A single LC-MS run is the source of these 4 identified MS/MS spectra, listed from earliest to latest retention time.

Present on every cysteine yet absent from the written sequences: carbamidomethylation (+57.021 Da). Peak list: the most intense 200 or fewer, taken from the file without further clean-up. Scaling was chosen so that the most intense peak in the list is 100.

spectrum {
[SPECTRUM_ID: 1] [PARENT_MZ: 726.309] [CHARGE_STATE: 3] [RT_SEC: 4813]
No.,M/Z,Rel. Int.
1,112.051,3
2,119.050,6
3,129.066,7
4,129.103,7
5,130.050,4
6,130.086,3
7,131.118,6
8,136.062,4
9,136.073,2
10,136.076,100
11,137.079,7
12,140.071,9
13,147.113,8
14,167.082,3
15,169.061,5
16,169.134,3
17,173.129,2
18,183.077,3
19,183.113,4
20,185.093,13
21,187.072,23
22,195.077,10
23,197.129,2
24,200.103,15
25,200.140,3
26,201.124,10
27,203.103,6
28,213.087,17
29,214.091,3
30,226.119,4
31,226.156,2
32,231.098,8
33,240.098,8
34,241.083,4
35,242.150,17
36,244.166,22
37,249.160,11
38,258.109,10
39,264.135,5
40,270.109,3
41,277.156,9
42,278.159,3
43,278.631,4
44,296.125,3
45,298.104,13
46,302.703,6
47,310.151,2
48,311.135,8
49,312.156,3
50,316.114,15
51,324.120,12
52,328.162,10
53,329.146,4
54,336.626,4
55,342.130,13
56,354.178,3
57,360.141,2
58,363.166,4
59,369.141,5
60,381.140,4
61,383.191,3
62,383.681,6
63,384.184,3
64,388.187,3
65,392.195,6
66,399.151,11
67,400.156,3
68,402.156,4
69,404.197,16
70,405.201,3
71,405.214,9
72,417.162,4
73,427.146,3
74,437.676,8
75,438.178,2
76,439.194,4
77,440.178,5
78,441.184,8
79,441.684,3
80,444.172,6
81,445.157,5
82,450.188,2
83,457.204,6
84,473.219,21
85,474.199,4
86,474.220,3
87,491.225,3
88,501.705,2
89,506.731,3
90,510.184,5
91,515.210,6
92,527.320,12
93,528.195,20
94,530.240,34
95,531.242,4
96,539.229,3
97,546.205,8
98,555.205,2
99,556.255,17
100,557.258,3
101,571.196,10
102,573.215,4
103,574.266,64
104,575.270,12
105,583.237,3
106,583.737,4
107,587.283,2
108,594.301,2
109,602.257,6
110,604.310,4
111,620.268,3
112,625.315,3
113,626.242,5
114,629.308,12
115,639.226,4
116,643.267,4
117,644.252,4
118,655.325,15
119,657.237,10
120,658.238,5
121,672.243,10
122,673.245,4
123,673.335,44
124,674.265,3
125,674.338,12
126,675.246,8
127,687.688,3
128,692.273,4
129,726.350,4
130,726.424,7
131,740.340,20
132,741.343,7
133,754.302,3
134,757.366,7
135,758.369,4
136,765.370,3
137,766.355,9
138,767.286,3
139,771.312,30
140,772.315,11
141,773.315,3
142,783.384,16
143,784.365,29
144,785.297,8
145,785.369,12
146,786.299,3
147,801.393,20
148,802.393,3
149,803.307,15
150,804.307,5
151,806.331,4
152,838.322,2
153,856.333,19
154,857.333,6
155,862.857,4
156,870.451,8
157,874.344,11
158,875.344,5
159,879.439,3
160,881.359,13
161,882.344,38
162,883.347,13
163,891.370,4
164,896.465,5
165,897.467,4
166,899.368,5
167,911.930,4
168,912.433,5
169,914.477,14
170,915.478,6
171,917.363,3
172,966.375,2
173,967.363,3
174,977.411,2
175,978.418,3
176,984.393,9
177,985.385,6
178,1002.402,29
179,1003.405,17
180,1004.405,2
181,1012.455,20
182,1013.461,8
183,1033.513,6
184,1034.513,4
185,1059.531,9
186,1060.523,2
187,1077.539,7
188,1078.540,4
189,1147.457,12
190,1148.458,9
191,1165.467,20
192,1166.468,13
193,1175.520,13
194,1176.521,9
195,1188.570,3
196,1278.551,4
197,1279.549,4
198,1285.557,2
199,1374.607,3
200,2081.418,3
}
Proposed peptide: ETEGEEQAQYLQVTS(+79.97)CPK
Chance of being right: 99%
Close rivals: none
Fragment ions: 129.103 y1-H2O | 130.086 y1-NH3 | 136.076 Y immonium | 137.079 Y immonium iso1 | 147.113 y1 | 169.061 internal-EG-H2O | 173.129 internal-VT-CO | 183.113 internal-VT-H2O | 187.072 internal-EG | 200.103 internal-QA | 201.124 internal-VT | 203.103 a2 | 213.087 b2-H2O | 214.091 b2-H2O iso1 | 226.156 y2-H2O | 231.098 b2 | 240.098 internal-EQ-H2O | 242.150 internal-LQ | 244.166 y2 | 249.160 internal-YL-CO | 258.109 internal-EQ | 277.156 internal-YL | 278.159 internal-YL iso1 | 298.104 internal-EGE-H2O | 311.135 internal-EQA-H2O | 316.114 internal-EGE | 328.162 internal-QAQ | 329.146 internal-EQA | 336.626 y5^2 | 342.130 b3-H2O | 360.141 b3 | 363.166 internal-AQY | 399.151 b4-H2O | 400.156 b4-H2O iso1 | 404.197 y3 | 405.201 y3 iso1 | 405.214 internal-QYL | 417.162 b4 | 441.184 y7-H2O^2 | 441.684 y7-H2O^2 iso1 | 444.172 internal-GEEQ | 445.157 internal-EGEE | 450.188 y7^2 | 457.204 internal-EQAQ | 473.219 y4-H3PO4 | 474.220 y4-H3PO4 iso1 | 491.225 internal-QAQY | 506.731 y8^2 | 528.195 b5-H2O | 546.205 b5 | 571.196 y4 | 574.266 y5-H3PO4 | 575.270 y5-H3PO4 iso1 | 657.237 b6-H2O | 658.238 b6-H2O iso1 | 672.243 y5 | 673.245 y5 iso1 | 673.335 y6-H3PO4 | 674.338 y6-H3PO4 iso1 | 675.246 b6 | 771.312 y6 | 772.315 y6 iso1 | 773.315 y6 iso2 | 785.297 b7-H2O | 786.299 b7-H2O iso1 | 801.393 y7-H3PO4 | 802.393 y7-H3PO4 iso1 | 803.307 b7 | 804.307 b7 iso1 | 856.333 b8-H2O | 857.333 b8-H2O iso1 | 874.344 b8 | 875.344 b8 iso1 | 881.359 y7-H2O | 882.344 y7-NH3 | 883.347 y7-NH3 iso1 | 899.368 y7 | 914.477 y8-H3PO4 | 915.478 y8-H3PO4 iso1 | 984.393 b9-H2O | 1002.402 b9 | 1003.405 b9 iso1 | 1004.405 b9 iso2 | 1012.455 y8 | 1013.461 y8 iso1 | 1077.539 y9-H3PO4 | 1078.540 y9-H3PO4 iso1 | 1147.457 b10-H2O | 1148.458 b10-H2O iso1 | 1165.467 b10 | 1166.468 b10 iso1 | 1175.520 y9 | 1176.521 y9 iso1 | 1278.551 b11 | 1279.549 b11 iso1 | 1285.557 y10-H2O | 1374.607 y11

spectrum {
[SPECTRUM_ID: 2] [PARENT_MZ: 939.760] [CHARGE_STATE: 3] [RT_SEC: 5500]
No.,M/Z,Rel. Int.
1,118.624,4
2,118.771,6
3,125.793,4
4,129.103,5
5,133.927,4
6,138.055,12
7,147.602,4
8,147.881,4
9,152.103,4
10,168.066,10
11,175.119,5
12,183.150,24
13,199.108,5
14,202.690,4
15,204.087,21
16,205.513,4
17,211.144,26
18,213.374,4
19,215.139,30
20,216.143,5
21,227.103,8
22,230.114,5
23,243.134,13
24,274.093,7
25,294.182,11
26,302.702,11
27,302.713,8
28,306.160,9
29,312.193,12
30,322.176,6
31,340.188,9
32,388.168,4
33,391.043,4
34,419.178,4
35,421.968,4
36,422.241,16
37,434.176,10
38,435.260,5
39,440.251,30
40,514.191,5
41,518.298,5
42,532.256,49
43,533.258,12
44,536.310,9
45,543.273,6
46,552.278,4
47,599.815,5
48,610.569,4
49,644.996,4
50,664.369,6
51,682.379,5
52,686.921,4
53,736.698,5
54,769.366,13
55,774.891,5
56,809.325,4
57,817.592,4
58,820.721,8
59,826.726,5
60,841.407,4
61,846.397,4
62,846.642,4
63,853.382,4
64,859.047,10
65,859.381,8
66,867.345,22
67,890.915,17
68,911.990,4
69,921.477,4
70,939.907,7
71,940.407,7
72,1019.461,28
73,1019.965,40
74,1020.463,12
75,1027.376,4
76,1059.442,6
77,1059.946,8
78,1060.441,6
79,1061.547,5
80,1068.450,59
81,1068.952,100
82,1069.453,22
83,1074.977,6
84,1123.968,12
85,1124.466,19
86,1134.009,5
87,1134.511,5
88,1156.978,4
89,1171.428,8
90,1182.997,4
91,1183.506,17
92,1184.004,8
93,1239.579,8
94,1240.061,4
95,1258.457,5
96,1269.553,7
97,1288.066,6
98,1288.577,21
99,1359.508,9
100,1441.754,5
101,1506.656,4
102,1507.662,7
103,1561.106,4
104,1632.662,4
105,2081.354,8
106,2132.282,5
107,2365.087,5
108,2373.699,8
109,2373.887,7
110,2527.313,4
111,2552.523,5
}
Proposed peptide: ELPLTQPPSAHSSITSGSCPGT(+79.97)PEMR
Chance of being right: 90%
Close rivals: none
Fragment ions: 175.119 y1 | 215.139 a2 | 216.143 a2 iso1 | 243.134 b2 | 306.160 y2 | 312.193 a3 | 322.176 b3-H2O | 340.188 b3 | 434.176 y7^2 | 435.260 b4-H2O | 440.251 internal-PLTQ | 514.191 y8^2 | 532.256 y4 | 533.258 y4 iso1 | 536.310 b5-H2O | 664.369 b6-H2O | 682.379 b6 | 769.366 y7-H3PO4 | 859.047 y24^3 | 859.381 y24^3 iso1 | 867.345 y7 | 1019.461 y20-H3PO4^2 | 1019.965 y20-H3PO4^2 iso1 | 1020.463 y20-H3PO4^2 iso2 | 1027.376 y8 | 1059.442 y20-H2O^2 | 1059.946 y20-H2O^2 iso1 | 1060.441 y20-H2O^2 iso2 | 1068.450 y20^2 | 1068.952 y20^2 iso1 | 1069.453 y20^2 iso2 | 1123.968 y21-NH3^2 | 1124.466 y21-NH3^2 iso1 | 1134.009 y22-H3PO4^2 | 1134.511 y22-H3PO4^2 iso1 | 1171.428 y10 | 1182.997 y22^2 | 1258.457 y11 | 1288.066 y24^2 | 1359.508 y12

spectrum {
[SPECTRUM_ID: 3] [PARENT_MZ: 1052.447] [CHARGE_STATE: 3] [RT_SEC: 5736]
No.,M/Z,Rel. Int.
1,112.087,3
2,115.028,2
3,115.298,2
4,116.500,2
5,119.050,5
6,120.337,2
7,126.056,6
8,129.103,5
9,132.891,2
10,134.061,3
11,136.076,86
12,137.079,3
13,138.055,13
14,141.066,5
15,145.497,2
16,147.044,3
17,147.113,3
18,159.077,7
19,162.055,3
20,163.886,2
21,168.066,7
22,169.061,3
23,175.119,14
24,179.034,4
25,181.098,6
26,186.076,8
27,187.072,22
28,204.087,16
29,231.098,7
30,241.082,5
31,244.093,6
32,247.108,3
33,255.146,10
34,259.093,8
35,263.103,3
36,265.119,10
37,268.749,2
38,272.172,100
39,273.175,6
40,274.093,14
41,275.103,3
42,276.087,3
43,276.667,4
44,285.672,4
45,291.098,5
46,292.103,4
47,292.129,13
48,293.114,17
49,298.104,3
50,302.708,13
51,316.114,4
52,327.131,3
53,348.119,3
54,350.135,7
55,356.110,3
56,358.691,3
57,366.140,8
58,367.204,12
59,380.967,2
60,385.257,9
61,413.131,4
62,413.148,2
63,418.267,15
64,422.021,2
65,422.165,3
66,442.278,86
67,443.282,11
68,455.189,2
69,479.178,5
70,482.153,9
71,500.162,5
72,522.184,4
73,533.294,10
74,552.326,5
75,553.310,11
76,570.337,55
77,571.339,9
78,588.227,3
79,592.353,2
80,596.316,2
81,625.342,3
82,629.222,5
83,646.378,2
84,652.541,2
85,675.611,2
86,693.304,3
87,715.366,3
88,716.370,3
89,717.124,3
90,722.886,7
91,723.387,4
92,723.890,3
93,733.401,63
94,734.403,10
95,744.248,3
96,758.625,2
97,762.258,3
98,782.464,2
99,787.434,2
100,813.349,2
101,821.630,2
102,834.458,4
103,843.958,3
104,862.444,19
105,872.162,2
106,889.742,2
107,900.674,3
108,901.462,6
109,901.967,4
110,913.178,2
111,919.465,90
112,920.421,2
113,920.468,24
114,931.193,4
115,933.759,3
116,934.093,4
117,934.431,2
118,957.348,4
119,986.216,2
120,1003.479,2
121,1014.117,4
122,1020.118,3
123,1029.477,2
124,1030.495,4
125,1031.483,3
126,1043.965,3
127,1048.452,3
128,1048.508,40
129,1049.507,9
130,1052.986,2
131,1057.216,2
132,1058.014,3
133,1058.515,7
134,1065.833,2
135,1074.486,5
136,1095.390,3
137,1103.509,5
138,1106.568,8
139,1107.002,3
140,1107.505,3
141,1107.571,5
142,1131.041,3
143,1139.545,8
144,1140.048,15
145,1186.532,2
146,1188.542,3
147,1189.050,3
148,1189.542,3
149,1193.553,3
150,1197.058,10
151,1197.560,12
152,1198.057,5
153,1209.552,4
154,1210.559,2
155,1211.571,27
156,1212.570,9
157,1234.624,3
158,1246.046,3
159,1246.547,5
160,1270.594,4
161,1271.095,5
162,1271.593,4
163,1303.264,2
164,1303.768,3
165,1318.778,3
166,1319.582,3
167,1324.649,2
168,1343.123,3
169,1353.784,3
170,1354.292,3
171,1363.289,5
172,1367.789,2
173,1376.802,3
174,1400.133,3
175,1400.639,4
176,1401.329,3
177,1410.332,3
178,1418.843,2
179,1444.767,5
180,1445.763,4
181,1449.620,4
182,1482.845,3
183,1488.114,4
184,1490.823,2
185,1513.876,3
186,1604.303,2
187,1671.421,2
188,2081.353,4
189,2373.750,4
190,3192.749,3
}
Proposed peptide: EEDGSFDYS(+79.97)DEDNKPLQGSQTSLDGTIK
Chance of being right: 99%
Close rivals: none
Fragment ions: 129.103 y1-H2O | 136.076 Y immonium | 137.079 Y immonium iso1 | 147.113 y1 | 231.098 a2 | 241.082 b2-H2O | 259.093 b2 | 292.129 internal-GSF | 350.135 internal-SFD | 356.110 b3-H2O | 358.691 y7-NH3^2 | 367.204 y7^2 | 413.131 b4-H2O | 418.267 y4 | 500.162 b5-H2O | 533.294 y5 | 646.378 y6 | 722.886 y14^2 | 723.387 y14^2 iso1 | 723.890 y14^2 iso2 | 733.401 y7 | 734.403 y7 iso1 | 762.258 b7-H2O | 834.458 y8 | 843.958 y16^2 | 901.462 y17^2 | 901.967 y17^2 iso1 | 1058.014 y20-H3PO4^2 | 1058.515 y20-H3PO4^2 iso1 | 1106.568 y11 | 1107.002 y20^2 | 1107.505 y20^2 iso1 | 1107.571 y11 iso1 | 1139.545 y21-H3PO4^2 | 1140.048 y21-H3PO4^2 iso1 | 1188.542 y21^2 | 1189.050 y21^2 iso1 | 1189.542 y21^2 iso2 | 1197.058 y22-H3PO4^2 | 1197.560 y22-H3PO4^2 iso1 | 1198.057 y22-H3PO4^2 iso2 | 1234.624 y12 | 1246.046 y22^2 | 1246.547 y22^2 iso1 | 1270.594 y23-H3PO4^2 | 1271.095 y23-H3PO4^2 iso1 | 1271.593 y23-H3PO4^2 iso2 | 1319.582 y23^2 | 1400.133 y26-H3PO4^2 | 1400.639 y26-H3PO4^2 iso1 | 1444.767 y14 | 1445.763 y14 iso1

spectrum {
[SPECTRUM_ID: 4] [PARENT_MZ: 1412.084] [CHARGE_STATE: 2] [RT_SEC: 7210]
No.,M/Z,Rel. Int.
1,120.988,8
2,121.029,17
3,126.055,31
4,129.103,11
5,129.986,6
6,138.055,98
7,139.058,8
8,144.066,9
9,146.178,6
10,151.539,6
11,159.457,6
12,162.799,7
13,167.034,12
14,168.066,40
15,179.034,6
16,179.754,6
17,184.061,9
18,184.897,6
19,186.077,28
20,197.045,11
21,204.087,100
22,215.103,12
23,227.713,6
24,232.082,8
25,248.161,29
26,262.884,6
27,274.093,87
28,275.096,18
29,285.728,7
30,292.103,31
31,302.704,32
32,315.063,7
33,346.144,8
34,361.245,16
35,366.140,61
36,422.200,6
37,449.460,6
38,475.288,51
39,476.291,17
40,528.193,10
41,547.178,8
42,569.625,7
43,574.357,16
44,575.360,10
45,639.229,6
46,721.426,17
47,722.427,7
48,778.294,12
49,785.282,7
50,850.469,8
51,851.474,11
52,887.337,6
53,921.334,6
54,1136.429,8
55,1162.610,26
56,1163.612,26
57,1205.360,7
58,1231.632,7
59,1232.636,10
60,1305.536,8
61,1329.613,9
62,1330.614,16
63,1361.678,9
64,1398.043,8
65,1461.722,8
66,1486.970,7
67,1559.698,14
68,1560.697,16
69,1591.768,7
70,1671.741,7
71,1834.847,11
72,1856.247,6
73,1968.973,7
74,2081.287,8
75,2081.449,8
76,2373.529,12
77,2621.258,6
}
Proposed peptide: DVMSDETNNEETES(+79.97)PSQEFVNITK
Chance of being right: 98%
Close rivals: none
Fragment ions: 129.103 y1-H2O | 215.103 b2 | 248.161 y2 | 346.144 b3 | 361.245 y3 | 475.288 y4 | 476.291 y4 iso1 | 574.357 y5 | 575.360 y5 iso1 | 721.426 y6 | 722.427 y6 iso1 | 778.294 b7 | 850.469 y7 | 1162.610 y10 | 1163.612 y10 iso1 | 1231.632 y11-H3PO4 | 1232.636 y11-H3PO4 iso1 | 1329.613 y11 | 1461.722 y13-H3PO4 | 1559.698 y13 | 1560.697 y13 iso1

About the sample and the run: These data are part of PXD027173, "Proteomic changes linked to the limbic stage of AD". Source organism: Homo sapiens. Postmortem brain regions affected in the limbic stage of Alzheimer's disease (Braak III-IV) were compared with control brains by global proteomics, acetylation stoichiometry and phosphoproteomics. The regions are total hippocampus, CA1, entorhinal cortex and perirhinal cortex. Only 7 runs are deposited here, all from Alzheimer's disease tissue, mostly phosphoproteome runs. The sample: material: brain tissue, hippocampal formation; clinical group: Alzheimer's disease (Braak stage III-IV); extract: Fe(III)-IMAC phosphopeptide enrichment. Protease for the digest: trypsin. Peptides were fragmented with HCD and the spectra were recorded on Q Exactive HF.